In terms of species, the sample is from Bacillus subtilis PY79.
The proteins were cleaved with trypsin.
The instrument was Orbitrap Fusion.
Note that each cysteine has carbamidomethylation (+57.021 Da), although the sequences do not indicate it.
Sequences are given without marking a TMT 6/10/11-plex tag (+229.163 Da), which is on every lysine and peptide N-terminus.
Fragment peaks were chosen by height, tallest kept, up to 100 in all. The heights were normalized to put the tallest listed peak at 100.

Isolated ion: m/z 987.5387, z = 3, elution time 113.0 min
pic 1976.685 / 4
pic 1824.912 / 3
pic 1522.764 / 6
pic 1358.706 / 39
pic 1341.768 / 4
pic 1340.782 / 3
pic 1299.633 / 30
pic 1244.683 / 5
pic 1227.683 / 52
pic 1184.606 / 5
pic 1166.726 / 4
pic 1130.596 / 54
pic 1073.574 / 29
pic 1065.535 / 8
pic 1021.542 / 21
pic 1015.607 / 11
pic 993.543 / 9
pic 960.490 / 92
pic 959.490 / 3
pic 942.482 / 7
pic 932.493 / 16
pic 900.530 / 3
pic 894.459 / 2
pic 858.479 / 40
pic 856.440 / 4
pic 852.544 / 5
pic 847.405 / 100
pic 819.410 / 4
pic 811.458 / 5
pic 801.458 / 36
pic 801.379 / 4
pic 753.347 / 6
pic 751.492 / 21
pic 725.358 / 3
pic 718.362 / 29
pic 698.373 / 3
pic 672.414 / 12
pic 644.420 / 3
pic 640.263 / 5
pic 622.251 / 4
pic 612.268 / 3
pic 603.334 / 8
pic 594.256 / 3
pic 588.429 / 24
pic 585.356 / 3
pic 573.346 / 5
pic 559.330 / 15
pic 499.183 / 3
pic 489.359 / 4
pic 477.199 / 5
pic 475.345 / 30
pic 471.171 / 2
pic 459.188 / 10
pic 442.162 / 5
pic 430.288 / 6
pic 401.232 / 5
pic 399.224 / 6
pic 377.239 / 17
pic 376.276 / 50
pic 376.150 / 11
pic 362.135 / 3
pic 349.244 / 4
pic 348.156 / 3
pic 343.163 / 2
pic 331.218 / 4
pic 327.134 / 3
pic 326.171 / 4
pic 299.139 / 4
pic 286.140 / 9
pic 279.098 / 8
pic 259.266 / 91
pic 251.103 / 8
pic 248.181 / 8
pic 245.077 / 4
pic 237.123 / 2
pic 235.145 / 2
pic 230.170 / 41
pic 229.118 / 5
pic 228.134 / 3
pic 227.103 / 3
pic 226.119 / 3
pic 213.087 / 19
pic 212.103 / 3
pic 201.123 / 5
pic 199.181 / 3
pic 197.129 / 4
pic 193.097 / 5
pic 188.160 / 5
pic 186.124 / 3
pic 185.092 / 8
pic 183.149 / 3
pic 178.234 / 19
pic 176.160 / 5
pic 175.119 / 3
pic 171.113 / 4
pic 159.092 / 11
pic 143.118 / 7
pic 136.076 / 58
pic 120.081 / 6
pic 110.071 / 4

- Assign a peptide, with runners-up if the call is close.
  FPEDELLGIDYVIPDYTYLVK (firm, 99%)

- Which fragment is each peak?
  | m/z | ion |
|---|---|
| 120.081 | imm. F |
| 136.076 | imm. Y |
| 143.118 | int LG-CO |
| 171.113 | int LG |
| 185.092 | int PD-CO |
| 201.123 | int ID-CO |
| 213.087 | int PD |
| 227.103 | int PE |
| 229.118 | int ID |
| 230.170 | cleaved tag |
| 245.077 | int ED |
| 251.103 | int DY-CO |
| 279.098 | int DY |
| 286.140 | int GID |
| 326.171 | int IPD |
| 349.244 | a1 |
| 376.150 | int PDY |
| 376.276 | y1 |
| 377.239 | b1 |
| 399.224 | int LGID |
| 471.171 | int PEDE |
| 475.345 | y2 |
| 477.199 | int PDYT |
| 588.429 | y3 |
| 603.334 | b3 |
| 640.263 | int PDYTY |
| 718.362 | b4 |
| 751.492 | y4 |
| 753.347 | int PDYTYL |
| 819.410 | a5 |
| 847.405 | b5 |
| 852.544 | y5 |
| 932.493 | a6 |
| 942.482 | b6-H2O |
| 960.490 | b6 |
| 1015.607 | y6 |
| 1073.574 | b7 |
| 1130.596 | b8 |
| 1227.683 | y8 |
| 1358.706 | b10 |